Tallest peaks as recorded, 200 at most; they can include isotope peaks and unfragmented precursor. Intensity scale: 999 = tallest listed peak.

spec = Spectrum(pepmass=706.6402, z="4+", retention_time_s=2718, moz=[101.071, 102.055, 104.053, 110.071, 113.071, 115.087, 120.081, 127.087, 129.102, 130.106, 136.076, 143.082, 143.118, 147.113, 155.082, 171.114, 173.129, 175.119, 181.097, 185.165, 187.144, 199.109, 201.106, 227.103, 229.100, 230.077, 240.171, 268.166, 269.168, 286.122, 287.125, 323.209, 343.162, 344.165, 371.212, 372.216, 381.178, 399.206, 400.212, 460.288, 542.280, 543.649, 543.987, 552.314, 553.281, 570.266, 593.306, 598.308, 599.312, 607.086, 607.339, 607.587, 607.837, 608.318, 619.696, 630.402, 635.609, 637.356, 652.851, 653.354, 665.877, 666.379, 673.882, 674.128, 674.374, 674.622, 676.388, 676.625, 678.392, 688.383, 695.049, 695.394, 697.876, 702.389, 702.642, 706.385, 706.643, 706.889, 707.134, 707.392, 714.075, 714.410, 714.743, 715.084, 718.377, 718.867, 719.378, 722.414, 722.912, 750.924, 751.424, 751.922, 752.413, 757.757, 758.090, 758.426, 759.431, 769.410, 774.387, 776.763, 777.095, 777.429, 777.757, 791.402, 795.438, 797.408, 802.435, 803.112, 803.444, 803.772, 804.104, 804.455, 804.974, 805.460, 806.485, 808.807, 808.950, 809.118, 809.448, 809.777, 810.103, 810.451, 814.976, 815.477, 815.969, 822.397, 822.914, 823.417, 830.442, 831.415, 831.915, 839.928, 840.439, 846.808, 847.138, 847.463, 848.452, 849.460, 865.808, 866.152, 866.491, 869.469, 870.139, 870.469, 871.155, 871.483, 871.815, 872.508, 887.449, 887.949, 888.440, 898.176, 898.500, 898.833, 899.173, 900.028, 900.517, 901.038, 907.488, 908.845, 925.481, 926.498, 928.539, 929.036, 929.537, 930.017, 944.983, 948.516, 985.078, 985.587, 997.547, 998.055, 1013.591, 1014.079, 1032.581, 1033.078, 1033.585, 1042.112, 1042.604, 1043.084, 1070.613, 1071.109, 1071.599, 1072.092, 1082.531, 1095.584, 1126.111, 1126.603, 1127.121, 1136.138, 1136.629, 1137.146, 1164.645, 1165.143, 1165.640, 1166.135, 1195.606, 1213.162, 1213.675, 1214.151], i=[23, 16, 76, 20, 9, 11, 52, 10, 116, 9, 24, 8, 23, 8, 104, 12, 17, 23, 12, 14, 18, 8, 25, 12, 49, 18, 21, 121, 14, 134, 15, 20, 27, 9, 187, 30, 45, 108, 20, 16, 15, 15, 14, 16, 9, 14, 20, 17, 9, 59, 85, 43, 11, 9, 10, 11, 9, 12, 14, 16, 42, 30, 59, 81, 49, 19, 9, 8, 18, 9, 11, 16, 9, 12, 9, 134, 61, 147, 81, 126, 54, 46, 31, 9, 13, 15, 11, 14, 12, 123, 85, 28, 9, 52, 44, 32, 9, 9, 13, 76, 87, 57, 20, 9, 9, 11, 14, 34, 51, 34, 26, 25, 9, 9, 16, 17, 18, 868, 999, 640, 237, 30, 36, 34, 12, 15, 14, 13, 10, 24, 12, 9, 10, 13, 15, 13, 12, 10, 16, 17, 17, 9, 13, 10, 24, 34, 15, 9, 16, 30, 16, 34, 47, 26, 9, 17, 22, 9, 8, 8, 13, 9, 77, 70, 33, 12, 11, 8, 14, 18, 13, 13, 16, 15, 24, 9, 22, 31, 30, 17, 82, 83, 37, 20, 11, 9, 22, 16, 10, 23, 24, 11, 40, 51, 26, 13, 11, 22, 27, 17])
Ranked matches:
1. MPGLPGMGGGLGGLKGLGGLGGGLGGLFGGRR (0.99)
Modified residues: none
Theoretical neutral mass: 2822.5160 Da
Error: +5.6 ppm
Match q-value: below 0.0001
Protein's organism: Akkermansia muciniphila
Order not fixed by the main ion series: G19-L20, G21-R31
Assignments: 809.448 y28+++ iso1, 809.118 y28+++, 809.777 y28+++ iso2, 371.212 y3-NH3, 706.889 parent++++ iso1, 286.122 b3, 750.924 y17++, 268.166 int(PGL), 399.206 b4, 155.082 int(PG), 777.095 y27+++ iso1, 751.424 y17++ iso1, 1071.109 y25++ iso1, 1070.613 y25++, 674.128 y31++++ iso1, 707.134 parent++++ iso2, 928.539 y21++, 104.053 imm. M, 776.763 y27+++, 929.036 y21++ iso1, 706.643 parent++++, 673.882 y31++++, 777.429 y27+++ iso2, 714.075 y25+++, 120.081 imm. F, 757.757 y26+++, 1165.143 y27++ iso1, 229.100 b2, 674.374 y31++++ iso2, 714.410 y25+++ iso1, 758.090 y26+++ iso1, 665.877 y15++, 1164.645 y27++, 814.976 y18++, 815.477 y18++ iso1, 898.176 y31+++, 929.537 y21++ iso2, 758.426 y26+++ iso2, 1042.112 y24++, 714.743 y25+++ iso2, 666.379 y15++ iso1, 372.216 y3-NH3 iso1, 751.922 y17++ iso2, 1165.640 y27++ iso2, 201.106 a2, 1136.138 y26++, 175.119 y1, 143.118 int(GL-CO), 1213.162 y28++, 777.757 y27+++ iso3, 400.212 b4 iso1, 674.622 y31++++ iso3, 985.587 y22++ iso1, 900.028 y20++, 1013.591 y23++, 865.808 y30+++, 653.354 b15-H2O++, 552.314 y12++, 847.138 y29+++ iso1, 287.125 b3 iso1, 543.649 y18+++, 802.435 y8-NH3, 543.987 y18+++ iso1, 722.414 y16++, 269.168 int(PGL) iso1, 985.078 y22++, 846.808 y29+++, 1166.135 y27++ iso3, 637.356 y14++, 702.389 parent-NH3++++, 722.912 y16++ iso1, 171.114 int(GL), 1195.606 b14, 1082.531 b13, 127.087 int(PG-CO), 688.383 y6-NH3, 553.281 b6, 702.642 parent-NH3++++ iso1

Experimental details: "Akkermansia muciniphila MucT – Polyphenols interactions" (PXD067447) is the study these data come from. Sampled organism(s): Akkermansia muciniphila ATCC BAA-835. Conditions of this sample: strain: MucT (ATCC BAA-835); material: cells; medium: basal medium; treatment: vehicle control; time: 21 h. Digestion of the proteins employed trypsin. Tandem mass spectra were obtained on Orbitrap Exploris 480 by means of HCD fragmentation.